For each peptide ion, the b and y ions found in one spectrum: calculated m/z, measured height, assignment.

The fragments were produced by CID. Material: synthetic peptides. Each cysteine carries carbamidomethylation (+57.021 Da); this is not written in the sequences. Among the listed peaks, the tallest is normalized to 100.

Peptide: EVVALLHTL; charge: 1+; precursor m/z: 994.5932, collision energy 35
  328.187 ... 1 <b_3>
  370.208 ... 18 <y_3>
  399.224 ... 3 <b_4>
  483.293 ... 9 <y_4>
  512.308 ... 14 <b_5>
  596.377 ... 7 <y_5>
  625.392 ... 21 <b_6>
  667.414 ... 10 <y_6>
  762.451 ... 69 <b_7>
  766.482 ... 8 <y_7>
  863.499 ... 100 <b_8>
  865.551 ... 3 <y_8>

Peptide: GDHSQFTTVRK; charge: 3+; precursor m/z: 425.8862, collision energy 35
  147.113 ... 8 <y_1>
  173.056 ... 4 <b_2>
  201.645 ... 6 <y_3^2>
  252.169 ... 17 <y_4^2>
  263.106 ... 1 <b_5^2>
  302.692 ... 14 <y_5^2>
  303.214 ... 9 <y_2>
  310.115 ... 12 <b_3>
  336.640 ... 4 <b_6^2>
  376.227 ... 18 <y_6^2>
  387.164 ... 18 <b_7^2>
  397.147 ... 10 <b_4>
  402.282 ... 35 <y_3>
  437.688 ... 2 <b_8^2>
  440.256 ... 6 <y_7^2>
  483.772 ... 56 <y_8^2>
  503.330 ... 100 <y_4>
  525.205 ... 16 <b_5>
  552.301 ... 38 <y_9^2>
  565.273 ... 22 <b_10^2>
  604.378 ... 44 <y_5>
  672.274 ... 14 <b_6>
  751.446 ... 7 <y_6>
  773.321 ... 2 <b_7>
  879.505 ... 2 <y_7>

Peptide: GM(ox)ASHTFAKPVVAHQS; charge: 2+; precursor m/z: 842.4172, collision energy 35
  363.133 ... 1 <b_4>
  371.167 ... 8 <y_3>
  442.204 ... 12 <y_4>
  500.192 ... 5 <b_5>
  541.273 ... 12 <y_5>
  601.240 ... 5 <b_6>
  621.819 ... 2 <b_12^2>
  640.341 ... 4 <y_6>
  661.354 ... 6 <y_12^2>
  704.870 ... 5 <y_13^2>
  725.867 ... 61 <b_14^2>
  737.394 ... 44 <y_7>
  740.389 ... 13 <y_14^2>
  748.308 ... 17 <b_7>
  789.896 ... 100 <b_15^2>
  819.345 ... 27 <b_8>
  865.489 ... 13 <y_8>
  936.526 ... 15 <y_9>
  947.440 ... 27 <b_9>
  1083.595 ... 17 <y_10>
  1143.562 ... 6 <b_11>
  1184.642 ... 24 <y_11>
  1242.630 ... 25 <b_12>
  1313.667 ... 24 <b_13>
  1321.701 ... 1 <y_12>
  1450.726 ... 2 <b_14>
  1479.770 ... 3 <y_14>

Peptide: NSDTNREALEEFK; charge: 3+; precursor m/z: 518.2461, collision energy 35
  147.113 ... 1 <y_1>
  147.594 ... 1 <y_2^2>
  202.082 ... 10 <b_2>
  212.116 ... 1 <y_3^2>
  276.637 ... 4 <y_4^2>
  294.181 ... 17 <y_2>
  317.109 ... 2 <b_3>
  333.179 ... 4 <y_5^2>
  344.654 ... 1 <b_6^2>
  368.697 ... 6 <y_6^2>
  409.175 ... 7 <b_7^2>
  418.157 ... 4 <b_4>
  423.224 ... 5 <y_3>
  433.219 ... 8 <y_7^2>
  444.694 ... 12 <b_8^2>
  501.236 ... 31 <b_9^2>
  511.269 ... 13 <y_8^2>
  532.200 ... 8 <b_5>
  552.266 ... 13 <y_4>
  565.757 ... 3 <b_10^2>
  568.291 ... 8 <y_9^2>
  618.815 ... 32 <y_10^2>
  630.279 ... 10 <b_11^2>
  665.350 ... 16 <y_5>
  676.328 ... 100 <y_11^2>
  688.301 ... 2 <b_6>
  703.813 ... 7 <b_12^2>
  719.844 ... 31 <y_12^2>
  736.388 ... 7 <y_6>
  817.344 ... 5 <b_7>
  865.430 ... 3 <y_7>
  888.381 ... 3 <b_8>
  1001.465 ... 1 <b_9>

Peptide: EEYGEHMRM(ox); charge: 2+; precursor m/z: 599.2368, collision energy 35
  259.092 ... 2 <b_2>
  295.631 ... 1 <y_4^2>
  322.154 ... 3 <y_2>
  360.152 ... 1 <y_5^2>
  388.663 ... 3 <y_6^2>
  422.156 ... 1 <b_3>
  438.663 ... 3 <b_7^2>
  453.195 ... 6 <y_3>
  470.194 ... 23 <y_7^2>
  479.177 ... 1 <b_4>
  516.714 ... 5 <b_8^2>
  534.716 ... 3 <y_8^2>
  590.254 ... 100 <y_4>
  608.220 ... 1 <b_5>
  719.296 ... 2 <y_5>
  745.279 ... 2 <b_6>
  776.318 ... 6 <y_6>
  876.319 ... 2 <b_7>
  939.381 ... 3 <y_7>
  1032.420 ... 1 <b_8>
  1068.424 ... 1 <y_8>

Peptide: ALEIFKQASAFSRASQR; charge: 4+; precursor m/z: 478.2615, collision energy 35
  152.092 ... 1 <y_2^2>
  175.119 ... 1 <y_1>
  185.128 ... 5 <b_2>
  206.454 ... 1 <y_5^3>
  231.127 ... 1 <y_4^2>
  235.465 ... 1 <y_6^3>
  284.488 ... 1 <y_7^3>
  303.178 ... 1 <y_2>
  308.167 ... 1 <y_8^3>
  309.178 ... 1 <y_5^2>
  314.171 ... 2 <b_3>
  337.177 ... 1 <y_9^3>
  351.713 ... 1 <b_6^2>
  352.694 ... 1 <y_6^2>
  360.856 ... 1 <y_10^3>
  390.210 ... 1 <y_3>
  403.543 ... 2 <y_11^3>
  415.742 ... 2 <b_7^2>
  426.228 ... 5 <y_7^2>
  427.255 ... 2 <b_4>
  446.241 ... 3 <y_12^3>
  451.261 ... 3 <b_8^2>
  461.746 ... 6 <y_8^2>
  483.933 ... 1 <b_13^3>
  494.777 ... 1 <b_9^2>
  495.264 ... 13 <y_13^3>
  505.262 ... 7 <y_9^2>
  507.612 ... 1 <b_14^3>
  530.295 ... 1 <b_10^2>
  532.958 ... 23 <y_14^3>
  536.623 ... 1 <b_15^3>
  540.781 ... 4 <y_10^2>
  574.324 ... 1 <b_5>
  575.973 ... 100 <y_15^3>
  579.309 ... 1 <b_16^3>
  603.830 ... 1 <b_11^2>
  604.810 ... 4 <y_11^2>
  613.667 ... 3 <y_16^3>
  617.348 ... 1 <y_5>
  647.346 ... 1 <b_12^2>
  668.858 ... 1 <y_12^2>
  702.419 ... 1 <b_6>
  742.392 ... 1 <y_13^2>
  760.915 ... 1 <b_14^2>
  804.431 ... 1 <b_15^2>
  830.477 ... 1 <b_7>
  901.514 ... 1 <b_8>
  988.546 ... 1 <b_9>
  1059.583 ... 1 <b_10>

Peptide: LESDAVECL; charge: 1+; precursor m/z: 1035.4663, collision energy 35
  292.133 ... 3 <y_2>
  330.166 ... 1 <b_3>
  421.175 ... 18 <y_3>
  445.193 ... 13 <b_4>
  516.230 ... 11 <b_5>
  520.244 ... 16 <y_4>
  591.281 ... 15 <y_5>
  615.298 ... 62 <b_6>
  706.308 ... 7 <y_6>
  744.341 ... 74 <b_7>
  793.340 ... 31 <y_7>
  904.372 ... 100 <b_8>
  922.382 ... 11 <y_8>

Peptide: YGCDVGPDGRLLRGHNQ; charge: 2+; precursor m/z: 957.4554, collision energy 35
  381.123 ... 1 <b_3>
  398.178 ... 1 <y_3>
  455.200 ... 3 <y_4>
  496.150 ... 4 <b_4>
  497.289 ... 1 <y_8^2>
  525.799 ... 22 <y_9^2>
  539.225 ... 1 <b_10^2>
  583.313 ... 1 <y_10^2>
  595.218 ... 6 <b_5>
  611.301 ... 2 <y_5>
  631.839 ... 1 <y_11^2>
  652.240 ... 4 <b_6>
  652.309 ... 4 <b_12^2>
  660.350 ... 4 <y_12^2>
  709.884 ... 100 <y_13^2>
  724.385 ... 2 <y_6>
  730.359 ... 2 <b_13^2>
  749.292 ... 2 <b_7>
  758.870 ... 4 <b_14^2>
  767.398 ... 3 <y_14^2>
  827.399 ... 5 <b_15^2>
  837.469 ... 5 <y_7>
  847.413 ... 5 <y_15^2>
  864.319 ... 24 <b_8>
  875.924 ... 8 <y_16^2>
  884.421 ... 25 <b_16^2>
  921.341 ... 4 <b_9>
  993.570 ... 1 <y_8>
  1050.592 ... 58 <y_9>
  1077.442 ... 2 <b_10>
  1165.619 ... 1 <y_10>
  1190.526 ... 1 <b_11>
  1262.671 ... 1 <y_11>
  1303.610 ... 3 <b_12>
  1319.693 ... 1 <y_12>
  1418.761 ... 1 <y_13>
  1459.711 ... 2 <b_13>
  1516.733 ... 1 <b_14>
  1767.834 ... 1 <b_16>

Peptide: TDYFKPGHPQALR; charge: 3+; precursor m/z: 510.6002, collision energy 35
  175.119 ... 10 <y_1>
  180.124 ... 1 <y_3^2>
  217.082 ... 16 <b_2>
  244.153 ... 1 <y_4^2>
  288.203 ... 6 <y_2>
  292.679 ... 96 <y_5^2>
  328.158 ... 1 <b_5^2>
  359.240 ... 15 <y_3>
  361.209 ... 7 <y_6^2>
  380.145 ... 17 <b_3>
  405.195 ... 1 <b_7^2>
  473.725 ... 14 <b_8^2>
  487.299 ... 19 <y_4>
  502.293 ... 69 <y_9^2>
  522.251 ... 1 <b_9^2>
  527.214 ... 8 <b_4>
  575.828 ... 40 <y_10^2>
  584.352 ... 49 <y_5>
  586.280 ... 4 <b_10^2>
  621.799 ... 3 <b_11^2>
  655.309 ... 3 <b_5>
  657.359 ... 100 <y_11^2>
  678.341 ... 5 <b_12^2>
  714.873 ... 8 <y_12^2>
  721.410 ... 4 <y_6>
  752.361 ... 1 <b_6>
  778.432 ... 3 <y_7>
  809.383 ... 1 <b_7>
  875.485 ... 22 <y_8>
  946.442 ... 34 <b_8>
  1003.580 ... 1 <y_9>
  1043.495 ... 1 <b_9>
  1242.590 ... 1 <b_11>